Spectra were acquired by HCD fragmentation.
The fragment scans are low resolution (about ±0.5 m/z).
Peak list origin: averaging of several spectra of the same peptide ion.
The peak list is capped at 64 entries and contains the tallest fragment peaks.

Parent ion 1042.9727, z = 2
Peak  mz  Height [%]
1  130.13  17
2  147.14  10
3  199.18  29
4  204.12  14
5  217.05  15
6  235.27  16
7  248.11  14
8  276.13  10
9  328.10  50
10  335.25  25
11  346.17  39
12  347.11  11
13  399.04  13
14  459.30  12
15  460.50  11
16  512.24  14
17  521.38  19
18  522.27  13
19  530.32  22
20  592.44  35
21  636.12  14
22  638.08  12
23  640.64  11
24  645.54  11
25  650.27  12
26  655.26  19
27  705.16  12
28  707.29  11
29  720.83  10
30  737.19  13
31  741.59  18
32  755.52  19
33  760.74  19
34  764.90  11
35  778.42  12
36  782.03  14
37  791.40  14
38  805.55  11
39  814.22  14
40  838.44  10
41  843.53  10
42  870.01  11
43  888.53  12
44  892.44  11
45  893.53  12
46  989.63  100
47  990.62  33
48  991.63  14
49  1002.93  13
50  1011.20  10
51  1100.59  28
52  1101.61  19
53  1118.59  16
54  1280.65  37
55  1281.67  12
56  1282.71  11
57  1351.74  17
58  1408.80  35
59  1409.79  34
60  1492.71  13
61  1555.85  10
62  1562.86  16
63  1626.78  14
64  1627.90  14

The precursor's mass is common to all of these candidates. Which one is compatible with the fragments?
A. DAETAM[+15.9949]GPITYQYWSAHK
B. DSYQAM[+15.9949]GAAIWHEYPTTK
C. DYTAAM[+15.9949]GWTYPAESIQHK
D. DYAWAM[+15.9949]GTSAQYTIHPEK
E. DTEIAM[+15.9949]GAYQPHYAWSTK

Result: E, DTEIAM[+15.9949]GAYQPHYAWSTK.

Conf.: 99%
Assignments: y8 at 989.63, b3-H2O at 328.10, b3 at 346.17, y10 at 1280.65, y12 at 1408.80, y5 at 592.44, y12 isotope at 1409.79, y8 isotope at 990.62, b2-H2O at 199.18, y9-NH3 at 1100.59, y3 at 335.25, b5 at 530.32, y9-NH3 isotope at 1101.61, y4 at 521.38, y6 at 755.52, y11 at 1351.74, y1-NH3 at 130.13, b2 at 217.05, y2 at 248.11, y14 isotope at 1627.90, y14++ at 814.22, b5-H2O at 512.24, y14 at 1626.78, b4 at 459.30, y12++ at 705.16, y10 isotope at 1281.67, y13++ at 778.42, b8 at 805.55, y7 at 892.44, y1 at 147.14, y13 at 1555.85